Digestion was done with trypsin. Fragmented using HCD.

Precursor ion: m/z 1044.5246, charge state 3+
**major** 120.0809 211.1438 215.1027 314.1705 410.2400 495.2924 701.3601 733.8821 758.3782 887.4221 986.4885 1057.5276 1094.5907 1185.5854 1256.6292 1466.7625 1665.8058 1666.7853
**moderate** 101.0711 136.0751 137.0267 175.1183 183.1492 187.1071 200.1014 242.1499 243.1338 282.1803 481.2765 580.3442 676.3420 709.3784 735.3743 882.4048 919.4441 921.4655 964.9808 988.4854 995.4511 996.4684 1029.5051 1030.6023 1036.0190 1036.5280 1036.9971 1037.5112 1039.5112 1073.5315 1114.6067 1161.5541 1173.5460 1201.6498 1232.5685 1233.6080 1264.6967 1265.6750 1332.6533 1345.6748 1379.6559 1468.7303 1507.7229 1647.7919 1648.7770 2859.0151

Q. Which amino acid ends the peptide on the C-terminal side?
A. R, arginine.

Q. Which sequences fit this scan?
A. DVVFN[Deamidated]YLHATAFQGTPLAQAVEGPSENVR (fairly high)

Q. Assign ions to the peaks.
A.
101.0711 imm. Q
120.0809 imm. F
136.0751 imm. Y
175.1183 y1
183.1492 int. PL-CO
187.1071 a2
200.1014 int. AQ
211.1438 int. PL
215.1027 b2
282.1803 int. PLA
314.1705 b3
410.2400 int. PLAQ
481.2765 int. PLAQA
580.3442 int. PLAQAV
701.3601 y6
733.8821 y14 2+
758.3782 y7
887.4221 y8
964.9808 b18-H2O 2+
986.4885 y9
1029.5051 b19-NH3 2+
1036.5280 y20 2+
1039.5112 y10-H2O
1057.5276 y10
1073.5315 b20 2+
1161.5541 b10
1185.5854 y11
1256.6292 y12
1379.6559 b12
1466.7625 y14
1507.7229 b13
1647.7919 b15-H2O
1648.7770 b15-NH3
1665.8058 b15

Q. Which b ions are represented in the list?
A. b2, b3, b10, b12, b13, b15 and b20.

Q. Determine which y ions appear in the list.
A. y1, y6, y7, y8, y9, y10, y11, y12, y14 and y20.

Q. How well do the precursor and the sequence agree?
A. Theory gives m/z 1044.5193; the error is then +5.1 ppm.

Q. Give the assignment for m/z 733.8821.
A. For m/z 733.8821, the assignment is y14 2+: the last 14 residues (PLAQAVEGPSENVR), charge 2+.